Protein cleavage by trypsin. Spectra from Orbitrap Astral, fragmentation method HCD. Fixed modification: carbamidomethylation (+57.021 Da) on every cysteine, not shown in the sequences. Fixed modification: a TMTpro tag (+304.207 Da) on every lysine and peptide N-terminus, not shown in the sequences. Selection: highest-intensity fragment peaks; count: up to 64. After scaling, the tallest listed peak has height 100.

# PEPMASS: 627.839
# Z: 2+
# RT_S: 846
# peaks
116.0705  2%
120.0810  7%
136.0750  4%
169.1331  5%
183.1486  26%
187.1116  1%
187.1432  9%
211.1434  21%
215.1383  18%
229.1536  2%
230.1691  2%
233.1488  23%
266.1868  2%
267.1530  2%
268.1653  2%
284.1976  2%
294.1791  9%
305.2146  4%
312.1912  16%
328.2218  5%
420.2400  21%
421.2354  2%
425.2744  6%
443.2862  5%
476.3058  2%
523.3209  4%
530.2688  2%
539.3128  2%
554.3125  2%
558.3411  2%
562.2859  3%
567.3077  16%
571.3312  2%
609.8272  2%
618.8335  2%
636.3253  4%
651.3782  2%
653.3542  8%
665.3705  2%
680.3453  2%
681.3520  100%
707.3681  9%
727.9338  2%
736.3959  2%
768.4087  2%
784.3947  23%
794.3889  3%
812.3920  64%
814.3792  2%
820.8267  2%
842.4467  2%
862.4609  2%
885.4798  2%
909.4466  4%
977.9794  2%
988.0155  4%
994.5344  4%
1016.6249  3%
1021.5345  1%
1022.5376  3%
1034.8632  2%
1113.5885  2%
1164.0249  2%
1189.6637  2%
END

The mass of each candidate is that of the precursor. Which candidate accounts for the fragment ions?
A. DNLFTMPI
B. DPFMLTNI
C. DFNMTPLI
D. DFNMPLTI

Answer: D

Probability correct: 98%
Peaks accounted for: 120.0810 immonium F; 183.1486 int. PL-28; 211.1434 int. PL; 215.1383 y2-18; 233.1488 y2; 294.1791 int. PLT-18; 305.2146 intact tag; 312.1912 int. PLT; 328.2218 y3-18; 420.2400 b1; 425.2744 y4-18; 443.2862 y4; 539.3128 a2; 567.3077 b2; 618.8335 precursor-18^2+; 653.3542 a3; 681.3520 b3; 784.3947 a4; 794.3889 b4-18; 812.3920 b4; 909.4466 b5; 994.5344 a6; 1022.5376 b6